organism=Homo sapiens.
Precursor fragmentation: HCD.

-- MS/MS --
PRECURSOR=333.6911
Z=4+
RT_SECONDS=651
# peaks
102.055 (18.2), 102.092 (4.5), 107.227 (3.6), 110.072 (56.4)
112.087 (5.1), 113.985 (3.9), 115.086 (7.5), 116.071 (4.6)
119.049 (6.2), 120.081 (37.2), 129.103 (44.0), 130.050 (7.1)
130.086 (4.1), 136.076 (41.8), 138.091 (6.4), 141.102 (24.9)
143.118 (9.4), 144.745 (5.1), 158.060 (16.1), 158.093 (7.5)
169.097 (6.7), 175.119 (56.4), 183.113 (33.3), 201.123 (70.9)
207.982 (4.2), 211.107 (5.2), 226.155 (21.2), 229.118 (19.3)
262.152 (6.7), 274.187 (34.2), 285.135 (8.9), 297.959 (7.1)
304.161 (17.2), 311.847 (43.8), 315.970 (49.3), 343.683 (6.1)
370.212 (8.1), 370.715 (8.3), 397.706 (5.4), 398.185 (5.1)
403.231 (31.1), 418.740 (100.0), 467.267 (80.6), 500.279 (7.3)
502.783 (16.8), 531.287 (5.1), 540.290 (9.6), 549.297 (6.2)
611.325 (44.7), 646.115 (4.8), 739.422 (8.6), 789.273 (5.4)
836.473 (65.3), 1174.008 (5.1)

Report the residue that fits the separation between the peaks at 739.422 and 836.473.
The step is 97.051; proline (P) has residue mass 97.053 and matches it.

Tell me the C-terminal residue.
Arginine [R].

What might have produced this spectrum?
VEVAPPKAHEVR
Confidence: 99%

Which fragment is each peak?
immonium E 102.055; immonium H 110.072; immonium R-NH3 112.087; AP-CO internal 141.102; y1-NH3 158.093; AP internal 169.097; y1 175.119; a2 201.123; b2-H2O 211.107; PK internal 226.155; b2 229.118; y2 274.187; y8^3 311.847; y6^2 370.212; y3 403.231; y7^2 418.740; y8^2 467.267; y9^2 502.783; y4 540.290; y5 611.325; y6 739.422; y7 836.473